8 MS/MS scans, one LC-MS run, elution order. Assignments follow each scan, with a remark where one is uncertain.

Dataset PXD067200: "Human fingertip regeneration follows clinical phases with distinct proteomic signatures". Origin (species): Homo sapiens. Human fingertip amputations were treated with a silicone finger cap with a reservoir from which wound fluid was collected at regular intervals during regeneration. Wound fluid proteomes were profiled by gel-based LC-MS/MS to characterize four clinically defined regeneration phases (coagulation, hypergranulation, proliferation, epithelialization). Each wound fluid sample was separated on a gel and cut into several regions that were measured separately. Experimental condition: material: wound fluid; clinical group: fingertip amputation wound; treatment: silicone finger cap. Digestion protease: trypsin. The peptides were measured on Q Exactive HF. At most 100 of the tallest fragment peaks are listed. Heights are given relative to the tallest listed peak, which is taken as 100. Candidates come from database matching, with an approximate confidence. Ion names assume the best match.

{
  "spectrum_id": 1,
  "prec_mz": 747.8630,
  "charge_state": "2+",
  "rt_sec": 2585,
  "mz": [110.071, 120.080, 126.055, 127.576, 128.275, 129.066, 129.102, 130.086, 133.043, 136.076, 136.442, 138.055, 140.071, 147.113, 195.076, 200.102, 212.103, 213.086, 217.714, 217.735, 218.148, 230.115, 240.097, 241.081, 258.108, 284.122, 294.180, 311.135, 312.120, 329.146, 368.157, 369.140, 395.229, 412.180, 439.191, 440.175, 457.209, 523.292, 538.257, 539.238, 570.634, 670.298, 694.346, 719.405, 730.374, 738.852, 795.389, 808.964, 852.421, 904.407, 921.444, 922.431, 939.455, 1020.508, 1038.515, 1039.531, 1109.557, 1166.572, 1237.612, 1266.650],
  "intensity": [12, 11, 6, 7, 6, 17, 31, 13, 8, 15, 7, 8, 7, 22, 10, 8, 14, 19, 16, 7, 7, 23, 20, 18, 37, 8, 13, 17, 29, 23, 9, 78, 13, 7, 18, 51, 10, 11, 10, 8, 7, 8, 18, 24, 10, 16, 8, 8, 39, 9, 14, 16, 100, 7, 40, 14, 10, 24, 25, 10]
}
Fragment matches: nothing assigned
Sequence: no confident match

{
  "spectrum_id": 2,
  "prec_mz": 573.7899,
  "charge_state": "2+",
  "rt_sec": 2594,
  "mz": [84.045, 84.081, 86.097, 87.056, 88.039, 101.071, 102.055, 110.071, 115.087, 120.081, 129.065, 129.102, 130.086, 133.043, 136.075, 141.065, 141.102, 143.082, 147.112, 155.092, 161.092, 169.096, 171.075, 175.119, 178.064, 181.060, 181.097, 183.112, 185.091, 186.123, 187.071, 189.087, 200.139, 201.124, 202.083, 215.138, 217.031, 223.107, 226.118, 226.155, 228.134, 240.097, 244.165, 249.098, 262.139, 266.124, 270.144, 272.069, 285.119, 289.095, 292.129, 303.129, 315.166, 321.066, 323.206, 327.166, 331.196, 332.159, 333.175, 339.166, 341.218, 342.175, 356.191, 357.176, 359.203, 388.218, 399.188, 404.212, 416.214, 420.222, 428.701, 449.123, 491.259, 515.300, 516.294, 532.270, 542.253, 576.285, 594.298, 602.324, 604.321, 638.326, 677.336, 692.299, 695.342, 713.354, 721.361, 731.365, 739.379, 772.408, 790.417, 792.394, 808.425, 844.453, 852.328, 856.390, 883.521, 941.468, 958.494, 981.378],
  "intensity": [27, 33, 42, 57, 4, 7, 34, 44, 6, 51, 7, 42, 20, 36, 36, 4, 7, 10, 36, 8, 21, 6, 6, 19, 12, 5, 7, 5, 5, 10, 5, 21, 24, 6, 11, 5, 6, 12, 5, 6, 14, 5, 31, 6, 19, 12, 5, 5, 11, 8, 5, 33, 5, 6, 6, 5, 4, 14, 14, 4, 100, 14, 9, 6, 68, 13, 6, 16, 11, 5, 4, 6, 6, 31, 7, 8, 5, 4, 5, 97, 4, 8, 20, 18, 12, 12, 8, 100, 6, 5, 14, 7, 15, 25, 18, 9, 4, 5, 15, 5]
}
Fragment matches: 175.119 [y1], 359.203 [y3], 515.300 [y5], 602.324 [y6], 731.365 [y7], 844.453 [y8], 202.083 [b2], 303.129 [b3], 416.214 [b4], 342.175 [y3-NH3], 713.354 [y7-H2O], 285.119 [b3-H2O], 87.056 [a1], 388.218 [a4], 84.045 [Imm-E-H2O], 86.097 [Imm-L/I], 102.055 [Imm-E]
Sequence: [Carbamyl]-ASTLESGVPSR
Confidence in the match: medium
Could also be: n/a

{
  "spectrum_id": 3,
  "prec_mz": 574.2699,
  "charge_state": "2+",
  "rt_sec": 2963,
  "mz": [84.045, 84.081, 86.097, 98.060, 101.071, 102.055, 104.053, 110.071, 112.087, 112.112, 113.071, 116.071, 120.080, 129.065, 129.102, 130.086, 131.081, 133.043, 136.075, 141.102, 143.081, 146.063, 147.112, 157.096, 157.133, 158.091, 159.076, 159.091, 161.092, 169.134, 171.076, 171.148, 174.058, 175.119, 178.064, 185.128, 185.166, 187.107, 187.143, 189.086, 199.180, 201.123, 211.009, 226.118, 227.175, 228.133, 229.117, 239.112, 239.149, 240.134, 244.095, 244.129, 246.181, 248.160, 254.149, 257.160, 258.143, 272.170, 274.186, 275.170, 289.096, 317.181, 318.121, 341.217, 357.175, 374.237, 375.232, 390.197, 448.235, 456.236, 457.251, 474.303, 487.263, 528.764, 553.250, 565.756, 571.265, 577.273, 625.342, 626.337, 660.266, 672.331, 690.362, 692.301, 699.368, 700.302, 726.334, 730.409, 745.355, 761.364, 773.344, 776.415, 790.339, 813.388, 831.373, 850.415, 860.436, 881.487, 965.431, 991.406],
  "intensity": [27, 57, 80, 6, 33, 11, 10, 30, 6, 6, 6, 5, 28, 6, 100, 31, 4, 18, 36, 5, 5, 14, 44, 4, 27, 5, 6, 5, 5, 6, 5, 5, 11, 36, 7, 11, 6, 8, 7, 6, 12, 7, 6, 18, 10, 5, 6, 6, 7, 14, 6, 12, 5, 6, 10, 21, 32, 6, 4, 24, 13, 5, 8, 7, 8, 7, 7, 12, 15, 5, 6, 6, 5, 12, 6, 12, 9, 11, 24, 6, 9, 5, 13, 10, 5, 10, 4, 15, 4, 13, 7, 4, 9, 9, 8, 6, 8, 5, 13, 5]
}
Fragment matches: 175.119 [y1], 448.235 [y3], 577.273 [y4], 692.301 [y5], 456.236 [b3], 571.265 [b4], 700.302 [b5], 813.388 [b6], 158.091 [y1-NH3], 318.121 [y2-NH3], 831.373 [y6-NH3], 991.406 [y7-NH3], 553.250 [b4-H2O], 112.112 [a1], 565.756 [p-NH3++], 84.045 [Imm-E-H2O], 86.097 [Imm-L/I], 102.055 [Imm-E], 112.087 [Imm-R-NH3], 133.043 [Imm-C(cam)]
Sequence: [Delta:H(2)C(2)]-LC[Carbamidomethyl]RDELC[Carbamidomethyl]R
Confidence in the match: medium
Could also be: n/a

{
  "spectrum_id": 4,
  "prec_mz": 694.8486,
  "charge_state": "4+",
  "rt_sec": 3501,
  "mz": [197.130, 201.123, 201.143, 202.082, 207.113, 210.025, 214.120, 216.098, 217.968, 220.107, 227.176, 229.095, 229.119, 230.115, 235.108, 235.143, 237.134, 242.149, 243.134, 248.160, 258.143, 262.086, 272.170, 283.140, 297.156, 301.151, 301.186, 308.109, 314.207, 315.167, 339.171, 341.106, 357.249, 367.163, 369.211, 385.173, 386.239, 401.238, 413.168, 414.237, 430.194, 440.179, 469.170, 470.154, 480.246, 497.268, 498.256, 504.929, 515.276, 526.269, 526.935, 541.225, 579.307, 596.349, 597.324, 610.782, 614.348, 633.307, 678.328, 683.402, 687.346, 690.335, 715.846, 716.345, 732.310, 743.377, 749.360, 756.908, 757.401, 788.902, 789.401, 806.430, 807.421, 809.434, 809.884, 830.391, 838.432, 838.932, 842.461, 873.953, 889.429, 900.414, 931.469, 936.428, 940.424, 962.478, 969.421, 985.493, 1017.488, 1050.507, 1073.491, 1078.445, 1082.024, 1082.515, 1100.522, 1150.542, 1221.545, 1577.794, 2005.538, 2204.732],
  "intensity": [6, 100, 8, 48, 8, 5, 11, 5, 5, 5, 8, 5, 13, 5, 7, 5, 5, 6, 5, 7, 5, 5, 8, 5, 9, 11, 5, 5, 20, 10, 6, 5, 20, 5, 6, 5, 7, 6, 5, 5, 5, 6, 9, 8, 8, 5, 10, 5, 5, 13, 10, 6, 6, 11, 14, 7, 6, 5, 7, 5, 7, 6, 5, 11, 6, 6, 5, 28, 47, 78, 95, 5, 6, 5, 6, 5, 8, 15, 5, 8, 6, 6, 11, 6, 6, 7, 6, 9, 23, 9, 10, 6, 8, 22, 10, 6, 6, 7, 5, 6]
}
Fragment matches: 357.249 [y3], 683.402 [y6], 1577.794 [y13], 789.401 [y13++], 838.932 [y14++], 931.469 [y16++], 1017.488 [y18++], 1082.024 [y19++], 201.123 [b2], 314.207 [b3], 401.238 [b4], 515.276 [b5], 614.348 [b6], 1100.522 [b11], 969.421 [b18++], 985.493 [y18-CH4SO++], 1073.491 [y19-NH3++], 497.268 [b5-H2O], 498.256 [b5-NH3], 596.349 [b6-H2O], 597.324 [b6-NH3], 1082.515 [b11-H2O], 690.335 [p-H2O++++], 283.140 [int(SNV-H2O)], 297.156 [int(LSN-H2O)], 301.151 [int(SNV)], 315.167 [int(LSN)], 414.237 [int(LSNV)], 430.194 [int(SNVE)]
Sequence: SLLSNVEGDNAVPM[Oxidation]QHNN[Deamidated]RPTQPLK
Confidence in the match: low
Could also be: SLLSNVEGDNAVPM[Oxidation]QHN[Deamidated]NRPTQPLK [very low]; SLLSNVEGDNAVPM[Oxidation]Q[Deamidated]HNNRPTQPLK [very low]; SLLSNVEGDN[Deamidated]AVPM[Oxidation]QHNNRPTQPLK [very low]
Same sequence; the site is what is uncertain.
Protein: Carbonic anhydrase 1 (CA1, P00915)
Organism: Homo sapiens

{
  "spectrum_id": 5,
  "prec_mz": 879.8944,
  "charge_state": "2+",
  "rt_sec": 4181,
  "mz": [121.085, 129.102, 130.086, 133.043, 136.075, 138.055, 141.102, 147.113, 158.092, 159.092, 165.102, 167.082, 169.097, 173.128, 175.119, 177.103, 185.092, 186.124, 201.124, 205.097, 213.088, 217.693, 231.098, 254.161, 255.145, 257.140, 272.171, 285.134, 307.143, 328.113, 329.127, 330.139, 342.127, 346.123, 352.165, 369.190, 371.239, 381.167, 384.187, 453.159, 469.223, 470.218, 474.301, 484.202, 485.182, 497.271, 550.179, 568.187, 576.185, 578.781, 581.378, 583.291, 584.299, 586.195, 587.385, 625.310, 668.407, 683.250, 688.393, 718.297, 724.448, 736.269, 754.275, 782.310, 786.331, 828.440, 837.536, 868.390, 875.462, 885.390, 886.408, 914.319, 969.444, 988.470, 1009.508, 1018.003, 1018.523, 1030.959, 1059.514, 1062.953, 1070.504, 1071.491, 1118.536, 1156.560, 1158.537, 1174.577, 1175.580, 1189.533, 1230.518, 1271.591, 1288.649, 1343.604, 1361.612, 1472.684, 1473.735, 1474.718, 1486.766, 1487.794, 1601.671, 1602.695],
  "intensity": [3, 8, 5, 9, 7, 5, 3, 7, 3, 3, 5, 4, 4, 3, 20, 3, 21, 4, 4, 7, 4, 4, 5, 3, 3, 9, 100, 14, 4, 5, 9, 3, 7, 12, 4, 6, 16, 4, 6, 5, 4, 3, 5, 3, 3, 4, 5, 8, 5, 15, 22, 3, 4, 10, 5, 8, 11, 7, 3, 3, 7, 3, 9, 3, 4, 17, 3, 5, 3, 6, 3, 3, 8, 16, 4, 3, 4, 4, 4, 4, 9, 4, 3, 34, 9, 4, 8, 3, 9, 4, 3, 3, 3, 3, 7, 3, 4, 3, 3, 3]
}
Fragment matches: 175.119 [y1], 272.171 [y2], 371.239 [y3], 581.378 [y5], 668.407 [y6], 828.440 [y7], 988.470 [y8], 1059.514 [y9], 1156.560 [y10], 578.781 [y10++], 1271.591 [y11], 158.092 [y1-NH3], 254.161 [y2-H2O], 255.145 [y2-NH3], 342.127 [b3-NH3], 586.195 [b5-NH3], 683.250 [b6-NH3], 914.319 [b8-NH3], 141.102 [int(PA-CO)], 167.082 [int(SP-H2O)], 169.097 [int(PA)], 185.092 [int(SP)], 213.088 [int(DP)], 231.098 [int(ET)], 328.113 [int(TED-H2O)], 329.127 [int(PAC[Carbamidomethyl])], 346.123 [int(TED)], 133.043 [Imm-C(cam)]
Sequence: QETEDPAC[Carbamidomethyl]C[Carbamidomethyl]SPIVPR
Confidence in the match: high
Could also be: n/a
Theoretical neutral mass: 1757.7713 Da
Precursor error: +1.7 ppm
Protein: Peptidoglycan recognition protein 1 (PGLYRP1, O75594)
Organism: Homo sapiens
Cleavage: one end was not made by the enzyme

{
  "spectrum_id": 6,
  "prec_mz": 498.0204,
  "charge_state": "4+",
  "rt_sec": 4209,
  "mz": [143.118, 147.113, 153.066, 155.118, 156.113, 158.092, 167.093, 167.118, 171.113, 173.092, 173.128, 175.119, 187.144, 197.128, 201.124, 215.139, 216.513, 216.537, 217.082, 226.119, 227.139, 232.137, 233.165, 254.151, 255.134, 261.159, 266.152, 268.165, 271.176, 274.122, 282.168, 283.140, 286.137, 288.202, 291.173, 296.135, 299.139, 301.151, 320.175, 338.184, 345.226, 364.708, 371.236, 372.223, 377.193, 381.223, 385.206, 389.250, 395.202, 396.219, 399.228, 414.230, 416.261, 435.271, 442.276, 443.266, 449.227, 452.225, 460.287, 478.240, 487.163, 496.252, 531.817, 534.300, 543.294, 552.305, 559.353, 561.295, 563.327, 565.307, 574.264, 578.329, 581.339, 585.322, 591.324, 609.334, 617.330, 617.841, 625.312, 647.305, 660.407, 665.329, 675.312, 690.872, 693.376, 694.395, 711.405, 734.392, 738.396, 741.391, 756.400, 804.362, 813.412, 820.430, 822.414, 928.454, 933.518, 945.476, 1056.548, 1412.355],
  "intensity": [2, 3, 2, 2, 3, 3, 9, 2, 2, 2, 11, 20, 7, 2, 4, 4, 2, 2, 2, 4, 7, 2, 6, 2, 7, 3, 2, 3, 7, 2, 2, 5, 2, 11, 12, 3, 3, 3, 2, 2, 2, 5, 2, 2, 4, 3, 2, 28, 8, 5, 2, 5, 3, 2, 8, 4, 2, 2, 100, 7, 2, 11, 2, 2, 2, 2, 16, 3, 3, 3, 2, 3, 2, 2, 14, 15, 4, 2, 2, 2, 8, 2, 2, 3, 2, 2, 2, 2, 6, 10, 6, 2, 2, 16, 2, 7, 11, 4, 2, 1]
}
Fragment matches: 175.119 [y1], 288.202 [y2], 389.250 [y3], 460.287 [y4], 559.353 [y5], 660.407 [y6], 820.430 [y7], 933.518 [y8], 617.330 [y11++], 690.872 [y12++], 201.124 [b2], 395.202 [b3], 496.252 [b4], 609.334 [b5], 756.400 [b6], 813.412 [b7], 928.454 [b8], 1056.548 [b9], 585.322 [b10++], 665.329 [b11++], 158.092 [y1-NH3], 271.176 [y2-NH3], 371.236 [y3-H2O], 372.223 [y3-NH3], 442.276 [y4-H2O], 443.266 [y4-NH3], 377.193 [b3-H2O], 478.240 [b4-H2O], 591.324 [b5-H2O], 738.396 [b6-H2O], 173.128 [a2], 581.339 [a5], 143.118 [int(VA-CO)], 171.113 [int(VA)], 173.092 [int(AT)], 187.144 [int(TL-CO)], 197.128 [int(TL-H2O)], 215.139 [int(TL)], 233.165 [int(LF-CO)], 261.159 [int(LF)], 274.122 [int(LC[Carbamidomethyl])], 296.135 [int(H[Carbamidomethyl]T)], 301.151 [int(GDK)]
Sequence: SLH[Carbamidomethyl]TLFGDKLC[Carbamidomethyl]TVATLR
Confidence in the match: low
Could also be: [Carbamidomethyl]-SLHTLFGDKLC[Carbamidomethyl]TVATLR [very low]
Same sequence; the site is what is uncertain.

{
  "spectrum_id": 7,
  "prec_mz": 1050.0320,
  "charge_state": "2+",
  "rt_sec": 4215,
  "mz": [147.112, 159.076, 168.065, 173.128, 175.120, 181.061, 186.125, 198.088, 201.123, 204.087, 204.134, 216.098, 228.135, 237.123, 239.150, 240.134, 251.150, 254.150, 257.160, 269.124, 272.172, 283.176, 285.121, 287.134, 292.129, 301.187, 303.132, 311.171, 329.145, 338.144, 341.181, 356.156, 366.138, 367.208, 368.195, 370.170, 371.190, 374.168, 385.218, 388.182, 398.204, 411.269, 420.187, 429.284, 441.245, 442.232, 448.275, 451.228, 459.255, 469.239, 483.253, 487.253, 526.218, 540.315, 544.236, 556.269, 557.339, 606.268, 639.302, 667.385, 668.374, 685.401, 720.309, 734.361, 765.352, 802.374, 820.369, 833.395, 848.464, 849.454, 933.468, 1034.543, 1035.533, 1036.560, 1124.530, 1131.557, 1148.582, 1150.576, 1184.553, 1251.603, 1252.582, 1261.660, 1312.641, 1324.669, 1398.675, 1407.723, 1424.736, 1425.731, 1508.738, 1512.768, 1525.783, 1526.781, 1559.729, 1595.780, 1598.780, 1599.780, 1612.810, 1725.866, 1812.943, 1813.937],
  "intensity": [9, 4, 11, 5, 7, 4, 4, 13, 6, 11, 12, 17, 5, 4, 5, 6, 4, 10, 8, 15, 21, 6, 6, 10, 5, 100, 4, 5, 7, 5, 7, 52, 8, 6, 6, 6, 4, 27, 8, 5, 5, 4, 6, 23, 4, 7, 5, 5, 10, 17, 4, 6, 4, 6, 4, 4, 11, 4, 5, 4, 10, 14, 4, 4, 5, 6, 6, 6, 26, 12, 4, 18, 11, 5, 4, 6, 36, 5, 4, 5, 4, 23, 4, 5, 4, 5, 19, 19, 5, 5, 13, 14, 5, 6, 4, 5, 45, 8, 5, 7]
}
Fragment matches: nothing assigned
Sequence: none found

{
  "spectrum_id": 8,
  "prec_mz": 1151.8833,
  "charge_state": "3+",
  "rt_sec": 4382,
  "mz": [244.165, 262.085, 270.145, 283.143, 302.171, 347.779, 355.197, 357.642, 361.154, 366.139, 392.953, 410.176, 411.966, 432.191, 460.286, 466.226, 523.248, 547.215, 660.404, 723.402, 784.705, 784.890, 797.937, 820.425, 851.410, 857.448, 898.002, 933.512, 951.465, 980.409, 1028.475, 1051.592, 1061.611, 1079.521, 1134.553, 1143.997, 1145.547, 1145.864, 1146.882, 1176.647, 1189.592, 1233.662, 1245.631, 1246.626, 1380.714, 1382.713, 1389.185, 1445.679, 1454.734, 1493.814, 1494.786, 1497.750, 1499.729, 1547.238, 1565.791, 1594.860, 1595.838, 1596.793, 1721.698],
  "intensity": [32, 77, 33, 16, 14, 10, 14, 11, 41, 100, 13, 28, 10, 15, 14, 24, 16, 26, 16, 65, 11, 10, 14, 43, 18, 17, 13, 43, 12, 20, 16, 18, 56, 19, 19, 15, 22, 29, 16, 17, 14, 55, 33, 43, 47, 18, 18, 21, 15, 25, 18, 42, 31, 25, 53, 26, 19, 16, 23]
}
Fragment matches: 460.286 [y4], 660.404 [y6], 820.425 [y7], 933.512 [y8], 1061.611 [y9], 1176.647 [y10], 1233.662 [y11], 1380.714 [y12], 1493.814 [y13], 1594.860 [y14], 797.937 [y14++], 1051.592 [y18++], 1547.238 [y27++], 1596.793 [y28++], 262.085 [b2], 361.154 [b3], 432.191 [b4], 547.215 [b5], 857.448 [y15-H2O++], 1028.475 [b18-H2O++], 1145.864 [p-H2O+++]
Sequence: TC[Carbamidomethyl]VADESAENC[Carbamidomethyl]DK[Trimethyl]SLHTLFGDKLC[Carbamidomethyl]TVATLR
Confidence in the match: fairly high
Could also be: n/a
Theoretical neutral mass: 3452.6374 Da
Precursor error: -2.7 ppm
Protein: Albumin (ALB, P02768)
Organism: Homo sapiens